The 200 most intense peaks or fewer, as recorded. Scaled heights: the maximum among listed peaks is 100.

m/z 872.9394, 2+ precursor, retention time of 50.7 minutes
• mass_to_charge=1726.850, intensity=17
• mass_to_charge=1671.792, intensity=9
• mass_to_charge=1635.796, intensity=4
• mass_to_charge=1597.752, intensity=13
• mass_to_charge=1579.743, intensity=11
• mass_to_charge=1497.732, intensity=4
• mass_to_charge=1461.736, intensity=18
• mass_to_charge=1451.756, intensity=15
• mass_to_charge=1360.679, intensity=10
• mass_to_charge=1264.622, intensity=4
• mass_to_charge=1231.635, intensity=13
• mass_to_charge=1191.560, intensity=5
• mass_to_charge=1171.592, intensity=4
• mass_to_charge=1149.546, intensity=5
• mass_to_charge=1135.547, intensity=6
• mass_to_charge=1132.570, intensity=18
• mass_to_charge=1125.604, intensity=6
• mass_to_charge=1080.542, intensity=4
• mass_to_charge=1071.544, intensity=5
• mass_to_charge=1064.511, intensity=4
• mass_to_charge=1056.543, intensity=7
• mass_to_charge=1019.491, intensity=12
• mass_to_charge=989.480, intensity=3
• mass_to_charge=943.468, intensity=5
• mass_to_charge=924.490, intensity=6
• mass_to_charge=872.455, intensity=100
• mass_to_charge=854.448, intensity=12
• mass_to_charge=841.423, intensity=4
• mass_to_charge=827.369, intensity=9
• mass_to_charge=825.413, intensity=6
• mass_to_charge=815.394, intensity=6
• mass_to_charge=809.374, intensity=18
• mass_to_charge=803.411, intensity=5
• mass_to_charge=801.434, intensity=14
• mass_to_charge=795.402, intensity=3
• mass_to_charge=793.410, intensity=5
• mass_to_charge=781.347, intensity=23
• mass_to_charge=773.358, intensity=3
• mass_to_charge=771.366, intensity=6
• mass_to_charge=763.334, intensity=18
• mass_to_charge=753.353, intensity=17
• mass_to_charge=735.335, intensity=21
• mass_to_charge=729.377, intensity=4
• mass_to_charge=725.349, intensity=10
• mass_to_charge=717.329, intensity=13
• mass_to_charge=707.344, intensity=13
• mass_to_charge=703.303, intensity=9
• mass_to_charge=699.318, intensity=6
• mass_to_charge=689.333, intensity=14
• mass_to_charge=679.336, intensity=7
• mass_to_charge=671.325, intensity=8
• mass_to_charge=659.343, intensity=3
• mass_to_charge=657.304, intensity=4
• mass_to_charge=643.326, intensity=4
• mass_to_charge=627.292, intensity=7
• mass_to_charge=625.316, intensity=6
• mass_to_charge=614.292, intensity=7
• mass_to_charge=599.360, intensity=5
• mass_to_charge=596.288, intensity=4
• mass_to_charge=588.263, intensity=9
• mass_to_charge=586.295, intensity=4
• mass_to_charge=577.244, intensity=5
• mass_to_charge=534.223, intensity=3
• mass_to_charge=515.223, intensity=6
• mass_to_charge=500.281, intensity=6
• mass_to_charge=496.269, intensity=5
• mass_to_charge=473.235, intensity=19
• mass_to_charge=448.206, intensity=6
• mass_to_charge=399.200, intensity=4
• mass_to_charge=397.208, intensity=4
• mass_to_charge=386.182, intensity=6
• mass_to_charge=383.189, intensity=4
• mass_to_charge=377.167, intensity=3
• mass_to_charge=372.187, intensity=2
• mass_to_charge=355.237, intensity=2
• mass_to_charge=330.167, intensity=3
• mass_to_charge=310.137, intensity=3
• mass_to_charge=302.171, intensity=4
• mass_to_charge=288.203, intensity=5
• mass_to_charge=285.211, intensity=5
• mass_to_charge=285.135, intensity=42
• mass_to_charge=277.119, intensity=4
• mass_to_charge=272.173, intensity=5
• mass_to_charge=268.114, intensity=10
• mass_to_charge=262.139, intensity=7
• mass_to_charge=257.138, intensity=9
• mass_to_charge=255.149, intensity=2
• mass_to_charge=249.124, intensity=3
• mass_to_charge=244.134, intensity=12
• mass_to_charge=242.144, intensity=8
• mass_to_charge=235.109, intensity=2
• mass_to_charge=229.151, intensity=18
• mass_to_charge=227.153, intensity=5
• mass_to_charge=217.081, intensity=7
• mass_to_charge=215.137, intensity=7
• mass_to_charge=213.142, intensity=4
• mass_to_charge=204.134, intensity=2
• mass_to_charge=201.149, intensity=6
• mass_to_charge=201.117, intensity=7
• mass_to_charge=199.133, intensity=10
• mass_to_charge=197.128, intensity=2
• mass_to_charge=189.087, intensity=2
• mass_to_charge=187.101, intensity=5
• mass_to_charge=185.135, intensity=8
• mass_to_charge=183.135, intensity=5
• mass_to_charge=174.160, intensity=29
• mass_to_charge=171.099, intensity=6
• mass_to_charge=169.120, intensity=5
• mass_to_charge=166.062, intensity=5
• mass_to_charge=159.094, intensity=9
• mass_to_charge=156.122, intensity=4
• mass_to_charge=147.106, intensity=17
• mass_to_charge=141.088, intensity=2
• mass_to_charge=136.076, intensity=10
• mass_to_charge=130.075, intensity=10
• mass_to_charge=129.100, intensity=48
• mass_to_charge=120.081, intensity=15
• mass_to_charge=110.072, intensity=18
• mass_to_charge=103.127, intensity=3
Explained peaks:
262.139: y2 +DK
377.167: y3 +D
448.206: y4 +A
689.333: y6 +LQ
285.135: b2 +FH
386.182: b3 +T
515.223: b4 +E
614.292: b5 +V
943.468: b8 +LSE
1056.543: b9 +L
671.325: y6-H2O
596.288: b5-H2O
257.138: a2
586.295: a5
110.072: Imm-H
120.081: Imm-F
Peptide call: FHTEVLSELLQADDK, probability 0.98
Mods: none
Molecular formula: C77H121N19O27
Precursor error: -2.1 ppm
Share of listed intensity explained: 15%
Bonds covered: 9 of 14
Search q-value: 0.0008
Precursor neutral mass: 1743.864 Da
Residues the ladder does not order: F1-H2, L6-E8, L10-Q11, D14-K15

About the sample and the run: The proteins were cleaved with trypsin.